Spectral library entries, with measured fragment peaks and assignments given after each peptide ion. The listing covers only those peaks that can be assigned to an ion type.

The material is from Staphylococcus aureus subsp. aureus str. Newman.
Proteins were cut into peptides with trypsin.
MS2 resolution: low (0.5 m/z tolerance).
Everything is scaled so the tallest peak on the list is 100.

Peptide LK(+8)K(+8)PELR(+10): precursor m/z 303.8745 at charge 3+
185.19,2 (y1+)
262.71,9 (y4++)
330.75,32 (y5++)
389.81,14 (y6-H2O++)
398.76,100 (y6++)
427.39,2 (y3+)
524.44,22 (y4+)
525.44,2 (y4+ iso1)
660.56,5 (y5+)
Confidence: 0.99

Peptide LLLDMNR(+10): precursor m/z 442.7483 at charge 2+
199.14,22 (a2+)
227.14,26 (b2+)
299.19,1 (y2+)
329.63,4 (y5++)
340.28,5 (b3+)
386.18,3 (y6++)
430.29,5 (y3+)
545.30,20 (y4+)
658.42,100 (y5+)
771.50,4 (y6+)
Confidence: 0.99

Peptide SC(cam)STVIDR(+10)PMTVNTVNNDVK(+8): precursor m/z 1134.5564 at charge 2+
580.34,22 (y5-NH3+)
597.35,23 (y5+)
753.34,44 (y13++)
763.45,30 (b7+)
867.68,23 (y15++)
911.55,37 (y8+)
929.62,100 (b8+)
1010.82,40 (y9+)
1093.60,21 (y10-H2O+)
1157.67,34 (b10+)
1258.73,23 (b11+)
1339.75,80 (y12+)
1357.71,92 (b12+)
1358.79,35 (b12+ iso1)
1471.82,36 (b13+)
1487.91,22 (y13-H2O+)
1488.81,21 (y13-H2O+ iso1)
1505.94,57 (y13+)
1572.78,41 (b14+)
1620.95,19 (y14+)
1672.01,82 (b15+)
1786.01,25 (b16+)
1899.90,25 (b17+)
1900.98,19 (b17+ iso1)
Confidence: 0.99